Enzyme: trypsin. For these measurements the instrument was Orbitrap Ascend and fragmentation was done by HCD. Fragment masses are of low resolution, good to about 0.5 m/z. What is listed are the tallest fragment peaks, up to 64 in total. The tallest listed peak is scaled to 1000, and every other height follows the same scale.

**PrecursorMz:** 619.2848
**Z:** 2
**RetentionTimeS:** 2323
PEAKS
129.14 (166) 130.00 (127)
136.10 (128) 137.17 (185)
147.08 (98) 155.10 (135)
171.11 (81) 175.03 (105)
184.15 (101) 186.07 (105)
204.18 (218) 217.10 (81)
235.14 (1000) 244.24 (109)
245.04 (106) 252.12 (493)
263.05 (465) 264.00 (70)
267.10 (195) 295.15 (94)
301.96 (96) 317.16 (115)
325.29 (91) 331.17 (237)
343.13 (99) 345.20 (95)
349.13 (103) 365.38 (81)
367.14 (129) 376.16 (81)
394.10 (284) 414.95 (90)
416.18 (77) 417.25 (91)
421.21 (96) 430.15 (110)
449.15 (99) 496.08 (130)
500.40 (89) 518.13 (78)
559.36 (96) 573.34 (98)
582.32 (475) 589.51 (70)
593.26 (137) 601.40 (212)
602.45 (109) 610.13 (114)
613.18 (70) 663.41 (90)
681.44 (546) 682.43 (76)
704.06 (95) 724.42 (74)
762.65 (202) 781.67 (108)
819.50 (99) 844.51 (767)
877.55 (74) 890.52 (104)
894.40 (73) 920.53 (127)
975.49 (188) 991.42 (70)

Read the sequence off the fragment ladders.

The precursor is at m/z 619.2848, its charge is 2+, and its neutral mass is 1236.555 Da.

y series, reading in from the C-terminus, initial value water plus a proton (19.018):
y 155.10: +136.08 = a gap, left open
y 252.12: +97.02 = P
y 367.14: +115.02 = D
y 582.32: +215.18 = a gap (could be K/Q + S, or N + T, in either order)
y 681.44: +99.12 = V
y 844.51: +163.07 = Y
y 975.49: +130.98 = M
The whole peptide (MH+) lies 262.07 above the last y ion, matching a gap (could be D + F, or D + M(+15.99), or M + M, or V + Y, in either order)

b series from the N-terminal end, starting value H+ (1.007):
b2 263.05: +262.04 = a gap (could be D + F, or D + M(+15.99), or M + M, or V + Y, in either order)
b3 394.10: +131.05 = M

So far the sequence reads (262.04 Da)MYV(215.18 Da)DP(136.08 Da), with masses in place of the unread parts.

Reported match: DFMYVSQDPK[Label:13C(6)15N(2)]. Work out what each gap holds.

DF weighs 262.095, for the gap of 262.04.
SQ weighs 215.091, for the gap of 215.18.
K[Label:13C(6)15N(2)] weighs 136.109, for the gap of 136.08.
Peptide mass: 1236.558 Da (calculated).

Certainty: firm
Interpreted peaks: a2 = 235.14 | y7 = 844.51 | y6 = 681.44 | y2 = 252.12 | y5 = 582.32 | b2 = 263.05 | b3 = 394.10 | y8 = 975.49 | y1-H2O = 137.17 | y1 = 155.10 | y3 = 367.14 | Y immonium = 136.10 | parent-H2O^2+ = 610.13 | y3-H2O = 349.13 | b3-H2O = 376.16 | y6 isotope = 682.43